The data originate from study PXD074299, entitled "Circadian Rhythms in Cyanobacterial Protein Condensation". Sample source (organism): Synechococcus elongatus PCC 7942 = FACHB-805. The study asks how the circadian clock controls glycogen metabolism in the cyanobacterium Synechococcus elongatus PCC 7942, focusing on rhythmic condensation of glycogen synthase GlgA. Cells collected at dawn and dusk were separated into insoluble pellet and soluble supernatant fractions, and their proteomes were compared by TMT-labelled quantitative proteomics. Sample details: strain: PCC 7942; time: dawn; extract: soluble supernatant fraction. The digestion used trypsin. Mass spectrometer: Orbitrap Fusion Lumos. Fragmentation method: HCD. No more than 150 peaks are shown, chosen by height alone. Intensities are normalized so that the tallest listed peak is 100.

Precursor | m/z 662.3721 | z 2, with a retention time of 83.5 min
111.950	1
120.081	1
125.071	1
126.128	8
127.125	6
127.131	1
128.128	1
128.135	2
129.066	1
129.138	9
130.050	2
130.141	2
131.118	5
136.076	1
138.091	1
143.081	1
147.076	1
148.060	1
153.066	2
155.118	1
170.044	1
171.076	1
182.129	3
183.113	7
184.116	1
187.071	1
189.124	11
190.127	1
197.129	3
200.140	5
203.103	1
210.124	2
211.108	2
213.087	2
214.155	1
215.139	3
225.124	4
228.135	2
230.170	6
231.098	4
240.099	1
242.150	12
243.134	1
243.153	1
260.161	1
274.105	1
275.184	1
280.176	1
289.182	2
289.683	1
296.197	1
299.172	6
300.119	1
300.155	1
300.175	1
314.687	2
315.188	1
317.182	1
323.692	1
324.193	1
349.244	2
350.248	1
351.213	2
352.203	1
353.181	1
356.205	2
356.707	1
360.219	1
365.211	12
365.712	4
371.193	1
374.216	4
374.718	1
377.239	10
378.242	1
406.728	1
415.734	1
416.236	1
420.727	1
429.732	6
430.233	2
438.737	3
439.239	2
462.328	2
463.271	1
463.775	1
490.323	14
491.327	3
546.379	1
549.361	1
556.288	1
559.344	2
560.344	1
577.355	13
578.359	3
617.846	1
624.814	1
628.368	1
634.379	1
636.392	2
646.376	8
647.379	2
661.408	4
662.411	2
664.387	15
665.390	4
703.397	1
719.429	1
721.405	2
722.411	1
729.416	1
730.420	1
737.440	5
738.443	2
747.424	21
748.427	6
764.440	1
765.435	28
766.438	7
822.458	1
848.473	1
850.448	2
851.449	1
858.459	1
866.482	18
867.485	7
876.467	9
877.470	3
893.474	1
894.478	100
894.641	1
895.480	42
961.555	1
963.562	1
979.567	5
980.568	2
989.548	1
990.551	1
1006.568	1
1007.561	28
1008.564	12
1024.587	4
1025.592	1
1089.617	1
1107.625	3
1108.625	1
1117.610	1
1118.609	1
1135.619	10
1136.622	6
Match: (tmt)-FLSSTELQVA
Confidence: 99%
Molecular formula: C57[13C]4H99N12[15N]O19
Cleavages seen: 8 of 9
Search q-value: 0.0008
From protein: C-phycocyanin alpha subunit (cpcA1, P13530)
Measured neutral mass: 1322.730 Da
Order taken from the database: V9-A10
Peak annotations:
189.124 y2
317.182 y3
377.239 b1
490.323 b2
577.355 b3
664.387 b4
765.435 b5
894.478 b6
1007.561 b7
1135.619 b8
299.172 y3-H2O
300.155 y3-NH3
559.344 b3-H2O
646.376 b4-H2O
747.424 b5-H2O
876.467 b6-H2O
989.548 b7-H2O
1117.610 b8-H2O
349.244 a1
462.328 a2
549.361 a3
636.392 a4
737.440 a5
866.482 a6
979.567 a7
1107.625 a8
200.140 internal QV-CO
203.103 internal TE-CO
213.087 internal TE-H2O
214.155 internal LQ-CO
215.139 internal EL-CO
225.124 internal EL-H2O
228.135 internal QV
231.098 internal TE
242.150 internal LQ
243.134 internal EL
353.181 internal ELQ-H2O
371.193 internal ELQ
120.081 imm. F
230.170 cleaved tag
126.128 reporter ion
127.125 reporter ion
127.131 reporter ion
128.128 reporter ion
128.135 reporter ion
129.138 reporter ion
130.141 reporter ion
190.127 y2 isotope
243.153 internal LQ isotope
300.175 y3-H2O isotope
350.248 a1 isotope
378.242 b1 isotope
491.327 b2 isotope
560.344 b3-H2O isotope
578.359 b3 isotope
647.379 b4-H2O isotope
665.390 b4 isotope
738.443 a5 isotope
748.427 b5-H2O isotope
766.438 b5 isotope
867.485 a6 isotope
877.470 b6-H2O isotope
895.480 b6 isotope
980.568 a7 isotope
990.551 b7-H2O isotope
1008.564 b7 isotope
1108.625 a8 isotope
1118.609 b8-H2O isotope
1136.622 b8 isotope